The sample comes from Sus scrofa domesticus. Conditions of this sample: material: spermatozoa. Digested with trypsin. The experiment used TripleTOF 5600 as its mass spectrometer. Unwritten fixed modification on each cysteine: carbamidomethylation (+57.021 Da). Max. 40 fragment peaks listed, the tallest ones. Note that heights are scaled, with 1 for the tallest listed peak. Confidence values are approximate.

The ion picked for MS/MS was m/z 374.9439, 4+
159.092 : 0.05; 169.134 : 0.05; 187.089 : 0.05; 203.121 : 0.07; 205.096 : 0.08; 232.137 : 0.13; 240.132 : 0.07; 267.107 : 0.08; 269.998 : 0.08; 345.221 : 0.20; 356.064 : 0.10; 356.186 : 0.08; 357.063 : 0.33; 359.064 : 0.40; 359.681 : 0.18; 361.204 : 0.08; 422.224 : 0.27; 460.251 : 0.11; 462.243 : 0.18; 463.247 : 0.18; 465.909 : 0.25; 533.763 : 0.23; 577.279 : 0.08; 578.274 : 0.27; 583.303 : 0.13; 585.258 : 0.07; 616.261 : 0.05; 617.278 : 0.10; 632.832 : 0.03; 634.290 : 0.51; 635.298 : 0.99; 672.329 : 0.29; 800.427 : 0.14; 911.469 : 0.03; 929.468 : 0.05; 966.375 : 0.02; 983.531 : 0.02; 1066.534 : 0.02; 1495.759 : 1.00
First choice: TMVVHEKPDDLGR
Est. probability: 99%
Modified residues: none
Theoretical neutral mass: 1495.7453 Da
Precursor error: +0.8 ppm
Matched intensity: 28%
Bonds covered: 10 of 12
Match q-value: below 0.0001
From protein: Superoxide dismutase [Cu-Zn] (SOD1, P04178)
Observed mass: 1495.746 Da
Peak annotations: 232.14 [y2], 345.22 [y3], 356.19 [y9+++], 422.22 [y11+++], 460.25 [y4], 465.91 [y12+++], 533.76 [y9++], 583.30 [y10++], 632.83 [y11++], 672.33 [y6], 800.43 [y7], 911.47 [y8-H2O], 929.47 [y8], 1066.53 [y9]